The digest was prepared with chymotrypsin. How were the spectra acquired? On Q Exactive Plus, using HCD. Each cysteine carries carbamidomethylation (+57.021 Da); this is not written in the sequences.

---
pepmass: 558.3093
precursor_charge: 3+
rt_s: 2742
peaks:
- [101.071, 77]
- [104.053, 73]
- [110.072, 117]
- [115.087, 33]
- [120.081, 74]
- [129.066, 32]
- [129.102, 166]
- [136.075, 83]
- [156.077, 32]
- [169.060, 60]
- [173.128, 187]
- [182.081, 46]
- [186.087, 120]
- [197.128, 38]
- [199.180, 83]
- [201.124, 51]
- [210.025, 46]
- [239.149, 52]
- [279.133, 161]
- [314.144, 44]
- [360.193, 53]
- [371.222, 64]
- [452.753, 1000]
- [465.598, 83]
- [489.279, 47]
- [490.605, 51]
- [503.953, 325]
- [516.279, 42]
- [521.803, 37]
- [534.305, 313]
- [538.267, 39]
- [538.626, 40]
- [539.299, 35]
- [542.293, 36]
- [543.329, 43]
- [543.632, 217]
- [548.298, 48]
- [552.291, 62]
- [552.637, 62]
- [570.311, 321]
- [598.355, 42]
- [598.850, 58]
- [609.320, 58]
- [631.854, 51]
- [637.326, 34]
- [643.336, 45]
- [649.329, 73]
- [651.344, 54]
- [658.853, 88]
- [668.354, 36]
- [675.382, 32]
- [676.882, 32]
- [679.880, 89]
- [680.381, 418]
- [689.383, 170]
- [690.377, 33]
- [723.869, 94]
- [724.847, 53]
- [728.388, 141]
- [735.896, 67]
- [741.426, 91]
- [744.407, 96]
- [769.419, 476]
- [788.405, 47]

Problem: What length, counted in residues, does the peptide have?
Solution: Peptide length = 14 residues.

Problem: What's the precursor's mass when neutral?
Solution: 1671.906 Da. Working: subtract the proton mass 1.00728 from the m/z, then multiply by 3.

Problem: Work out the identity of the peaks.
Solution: 452.753 is y7++, 769.419 is b7, 570.311 is b10++, 534.305 is y4, 173.128 is a2, 689.383 is b12-NH3++, 279.133 is y2, 728.388 is y12-NH3++, 741.426 is a7, 658.853 is y11++, 136.075 is imm Y, 649.329 is y5, 552.637 is precursor-NH3+++, 609.320 is y10++, 201.124 is b2, 788.405 is y6-NH3, 182.081 is y1, 543.329 is b5

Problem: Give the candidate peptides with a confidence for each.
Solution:
* TVRVSPEVRDVRPY, near certain, 99%

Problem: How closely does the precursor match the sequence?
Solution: The theoretical value, m/z 558.3092, yields a relative error of +0.2 ppm.

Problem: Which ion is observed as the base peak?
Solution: m/z 452.753 corresponds to y7++, i.e. the last 7 residues (VRDVRPY), charge 2+.